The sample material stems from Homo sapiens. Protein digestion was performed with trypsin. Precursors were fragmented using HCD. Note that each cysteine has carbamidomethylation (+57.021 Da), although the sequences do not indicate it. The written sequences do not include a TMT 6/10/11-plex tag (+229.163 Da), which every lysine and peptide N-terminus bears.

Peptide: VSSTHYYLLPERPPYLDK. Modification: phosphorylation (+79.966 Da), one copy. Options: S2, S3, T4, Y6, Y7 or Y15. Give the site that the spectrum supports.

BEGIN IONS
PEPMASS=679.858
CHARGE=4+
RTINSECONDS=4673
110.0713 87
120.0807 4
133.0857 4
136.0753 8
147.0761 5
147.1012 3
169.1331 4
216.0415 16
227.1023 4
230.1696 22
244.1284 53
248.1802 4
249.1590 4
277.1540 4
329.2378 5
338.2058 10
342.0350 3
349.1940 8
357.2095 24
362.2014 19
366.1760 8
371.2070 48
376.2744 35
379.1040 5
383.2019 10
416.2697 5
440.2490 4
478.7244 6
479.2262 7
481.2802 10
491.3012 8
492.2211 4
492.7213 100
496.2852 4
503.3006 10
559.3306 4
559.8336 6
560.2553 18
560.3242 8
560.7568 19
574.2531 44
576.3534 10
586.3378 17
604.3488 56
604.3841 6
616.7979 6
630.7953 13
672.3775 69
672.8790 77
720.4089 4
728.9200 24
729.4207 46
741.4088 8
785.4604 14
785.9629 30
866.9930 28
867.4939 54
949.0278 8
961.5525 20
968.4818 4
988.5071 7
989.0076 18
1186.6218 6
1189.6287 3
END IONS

Localization to Y6 is in line with b6 2+ at 492.7213 and y12 2+ at 866.9930; localization to Y7 is not. Looking at b5 2+ at 371.2070, b4 at 604.3488 and b5 at 741.4088, the match is with Y6, not with T4. Placement on Y6 fits b5 2+ at 371.2070, b3 at 503.3006 and b4 at 604.3488; placement on S3 does not. The site turns out to be Y6: VSSTHY(ph)YLLPERPPYLDK.

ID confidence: 98%
Explained peaks: 110.0713 is imm(H) | 136.0753 is imm(Y) | 216.0415 is imm(Y(ph)) | 227.1023 is internal-PE | 230.1696 is cleaved tag | 249.1590 is internal-YL-CO | 277.1540 is internal-YL | 329.2378 is b1 | 362.2014 is b5-H2O 2+ | 371.2070 is b5 2+ | 376.2744 is y1 | 383.2019 is internal-PER | 416.2697 is b2 | 481.2802 is y6 2+ | 491.3012 is y2 | 492.7213 is b6 2+ | 496.2852 is internal-LPER | 503.3006 is b3 | 559.3306 is y7 2+ | 574.2531 is b7 2+ | 576.3534 is a4 | 586.3378 is b4-H2O | 604.3488 is b4 | 604.3841 is y3 | 630.7953 is b8 2+ | 672.3775 is y9 2+ | 672.8790 is y9 2+ iso1 | 720.4089 is y10-NH3 2+ | 728.9200 is y10 2+ | 741.4088 is b5 | 785.4604 is y11 2+ | 866.9930 is y12 2+ | 867.4939 is y12 2+ iso1 | 961.5525 is y6 | 988.5071 is y13 2+